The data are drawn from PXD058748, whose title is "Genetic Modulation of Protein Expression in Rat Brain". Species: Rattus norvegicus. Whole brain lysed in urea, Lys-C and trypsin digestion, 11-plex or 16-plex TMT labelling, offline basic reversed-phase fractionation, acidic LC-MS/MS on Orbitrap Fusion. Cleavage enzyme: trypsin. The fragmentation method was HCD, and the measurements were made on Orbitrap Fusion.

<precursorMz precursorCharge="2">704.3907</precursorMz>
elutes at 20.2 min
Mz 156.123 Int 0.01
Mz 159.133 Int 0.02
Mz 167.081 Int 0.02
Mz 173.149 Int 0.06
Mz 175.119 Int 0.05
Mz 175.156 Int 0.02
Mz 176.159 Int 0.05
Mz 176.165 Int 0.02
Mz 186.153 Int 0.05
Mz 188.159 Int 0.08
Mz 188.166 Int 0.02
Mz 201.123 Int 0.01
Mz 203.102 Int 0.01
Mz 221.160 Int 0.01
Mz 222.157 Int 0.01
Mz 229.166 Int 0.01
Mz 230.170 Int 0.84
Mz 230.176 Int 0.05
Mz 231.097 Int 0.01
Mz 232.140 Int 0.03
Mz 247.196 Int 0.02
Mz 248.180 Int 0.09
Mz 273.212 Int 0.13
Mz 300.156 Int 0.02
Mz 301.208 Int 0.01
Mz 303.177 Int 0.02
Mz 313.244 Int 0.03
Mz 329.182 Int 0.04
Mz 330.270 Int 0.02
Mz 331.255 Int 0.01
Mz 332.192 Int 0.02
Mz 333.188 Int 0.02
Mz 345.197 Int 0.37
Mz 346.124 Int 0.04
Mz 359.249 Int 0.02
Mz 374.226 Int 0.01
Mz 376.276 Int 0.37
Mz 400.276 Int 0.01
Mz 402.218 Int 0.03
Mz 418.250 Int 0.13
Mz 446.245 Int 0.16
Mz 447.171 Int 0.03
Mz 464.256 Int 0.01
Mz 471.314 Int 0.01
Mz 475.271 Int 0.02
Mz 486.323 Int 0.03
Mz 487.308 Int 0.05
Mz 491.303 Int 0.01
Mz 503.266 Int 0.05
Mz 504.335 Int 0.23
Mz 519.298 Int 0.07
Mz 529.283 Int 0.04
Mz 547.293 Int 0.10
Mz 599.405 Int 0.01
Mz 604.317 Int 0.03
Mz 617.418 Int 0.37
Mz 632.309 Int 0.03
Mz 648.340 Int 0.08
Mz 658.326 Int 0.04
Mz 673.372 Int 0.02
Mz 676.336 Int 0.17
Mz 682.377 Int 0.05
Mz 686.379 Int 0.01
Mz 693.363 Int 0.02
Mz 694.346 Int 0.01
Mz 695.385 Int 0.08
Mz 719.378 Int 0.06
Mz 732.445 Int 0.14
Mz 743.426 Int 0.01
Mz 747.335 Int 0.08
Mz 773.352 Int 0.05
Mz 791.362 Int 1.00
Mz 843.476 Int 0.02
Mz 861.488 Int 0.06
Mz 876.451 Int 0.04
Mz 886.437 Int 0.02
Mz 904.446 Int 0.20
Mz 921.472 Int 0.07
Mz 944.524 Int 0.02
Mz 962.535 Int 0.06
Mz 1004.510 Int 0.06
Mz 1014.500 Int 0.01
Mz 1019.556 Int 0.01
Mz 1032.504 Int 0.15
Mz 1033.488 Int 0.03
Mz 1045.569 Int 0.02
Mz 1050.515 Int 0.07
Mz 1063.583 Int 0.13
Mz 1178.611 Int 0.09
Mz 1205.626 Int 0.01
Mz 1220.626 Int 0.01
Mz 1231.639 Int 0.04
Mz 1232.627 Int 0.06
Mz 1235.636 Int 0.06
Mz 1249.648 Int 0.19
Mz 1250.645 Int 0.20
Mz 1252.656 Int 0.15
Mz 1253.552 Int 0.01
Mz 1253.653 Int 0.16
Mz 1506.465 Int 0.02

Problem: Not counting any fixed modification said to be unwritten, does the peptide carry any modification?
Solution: Yes, the peptide has a TMT 6/10/11-plex tag on the N-terminus and a TMT 6/10/11-plex tag on K8.

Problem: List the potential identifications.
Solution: [TMT6plex]-DTTEDLQK[TMT6plex]
Posterior probability: 99%
Alternatives: n/a

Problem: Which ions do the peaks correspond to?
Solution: 376.276 is y1 | 504.335 is y2 | 617.418 is y3 | 732.445 is y4 | 861.488 is y5 | 962.535 is y6 | 1063.583 is y7 | 345.197 is b1 | 446.245 is b2 | 547.293 is b3 | 676.336 is b4 | 791.362 is b5 | 904.446 is b6 | 1032.504 is b7 | 359.249 is y1-NH3 | 486.323 is y2-H2O | 487.308 is y2-NH3 | 599.405 is y3-H2O | 843.476 is y5-H2O | 944.524 is y6-H2O | 1045.569 is y7-H2O | 529.283 is b3-H2O | 658.326 is b4-H2O | 773.352 is b5-H2O | 886.437 is b6-H2O | 1014.500 is b7-H2O | 418.250 is a2 | 519.298 is a3 | 648.340 is a4 | 876.451 is a6 | 1004.510 is a7 | 695.385 is precursor-H2O++ | 203.102 is TT internal | 231.097 is TE internal | 346.124 is TED internal | 447.171 is TTED internal | 230.170 is cleaved tag

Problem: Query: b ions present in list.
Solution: b1, b2, b3, b4, b5, b6 and b7.

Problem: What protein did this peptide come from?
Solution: GOLD domain-containing protein (Tmed8, A0ABK0M1P8), residues 77 to 84.

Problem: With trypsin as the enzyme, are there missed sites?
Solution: It has none.

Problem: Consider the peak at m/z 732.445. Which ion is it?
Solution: m/z 732.445 is labelled y4, which refers to the last 4 residues (DLQK), charge 1+.